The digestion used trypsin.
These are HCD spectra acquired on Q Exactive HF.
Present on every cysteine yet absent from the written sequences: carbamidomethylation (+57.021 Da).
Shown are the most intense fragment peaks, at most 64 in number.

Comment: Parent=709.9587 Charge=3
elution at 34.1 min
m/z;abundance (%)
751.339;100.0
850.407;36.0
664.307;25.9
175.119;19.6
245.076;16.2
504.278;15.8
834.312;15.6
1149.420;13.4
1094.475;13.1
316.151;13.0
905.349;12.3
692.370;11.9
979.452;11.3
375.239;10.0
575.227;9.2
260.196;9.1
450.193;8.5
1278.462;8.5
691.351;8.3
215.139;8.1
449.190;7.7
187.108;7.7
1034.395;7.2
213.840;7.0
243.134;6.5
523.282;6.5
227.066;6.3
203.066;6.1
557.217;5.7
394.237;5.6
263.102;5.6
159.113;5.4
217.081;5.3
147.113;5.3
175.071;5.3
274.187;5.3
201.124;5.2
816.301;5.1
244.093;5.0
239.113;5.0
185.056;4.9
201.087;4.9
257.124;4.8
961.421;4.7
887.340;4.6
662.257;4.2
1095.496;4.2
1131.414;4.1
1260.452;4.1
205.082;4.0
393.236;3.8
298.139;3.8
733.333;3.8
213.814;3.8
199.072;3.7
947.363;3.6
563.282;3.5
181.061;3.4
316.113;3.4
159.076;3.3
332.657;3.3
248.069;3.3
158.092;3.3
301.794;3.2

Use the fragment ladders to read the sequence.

Precursor (3+) at m/z 709.9587: neutral mass 2126.854 Da.

y series, reading in from the C-terminus, initial value water plus a proton (19.018):
y1 175.119: +156.101 = R
y2 274.187: +99.068 = V
y3 375.239: +101.052 = T
y4 504.278: +129.039 = E
y5 664.307: +160.029 = C(+57.02)
y6 751.339: +87.032 = S
y7 850.407: +99.068 = V
y8 979.452: +129.045 = E
y9 1094.475: +115.023 = D
Step from the final y ion to the whole peptide (MH+): 1033.39 = an open gap

Series: b; read from: N-terminus; start: a proton (1.007):
b2 203.066: +202.059 = possibly A + M, or D + S
b ion 575.227: +372.161 = perhaps W + W
b ion 662.257: +87.030 = S
b ion 834.312: +172.055 = possibly D + G
b ion 905.349: +71.037 = A
b ion 1034.395: +129.046 = E
b ion 1149.420: +115.025 = D
b ion 1278.462: +129.042 = E

That gives (202.059 Da)(372.161 Da)S(172.055 Da)AEDEVSCETVR; these steps do not settle the rest.

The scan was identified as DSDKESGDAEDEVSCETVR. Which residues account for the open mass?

The gap of 202.059 is DS, calculated 202.059.
The gap of 372.161 is DKE, calculated 372.164.
The gap of 172.055 is GD, calculated 172.048.
The whole peptide comes to 2126.855 Da, against 2126.854 measured.

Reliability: 99%
Peak labels:
* 158.09 = y1-NH3
* 159.11 = internal-VS-CO
* 175.07 = a2
* 175.12 = y1
* 185.06 = b2-H2O
* 187.11 = internal-VS
* 199.07 = internal-ES-H2O
* 201.09 = internal-AE
* 201.12 = internal-TV
* 203.07 = b2
* 217.08 = internal-ES
* 227.07 = internal-ED-H2O
* 244.09 = internal-GDA
* 245.08 = internal-ED
* 248.07 = internal-SC
* 274.19 = y2
* 298.14 = internal-EVS-H2O
* 316.11 = internal-DAE
* 316.15 = internal-EVS
* 332.66 = y5(2+)
* 375.24 = y3
* 504.28 = y4
* 557.22 = b5-H2O
* 575.23 = b5
* 662.26 = b6
* 664.31 = y5
* 733.33 = y6-H2O
* 751.34 = y6
* 816.30 = b8-H2O
* 834.31 = b8
* 850.41 = y7
* 887.34 = b9-H2O
* 905.35 = b9
* 979.45 = y8
* 1034.40 = b10
* 1094.48 = y9
* 1131.41 = b11-H2O
* 1149.42 = b11
* 1260.45 = b12-H2O
* 1278.46 = b12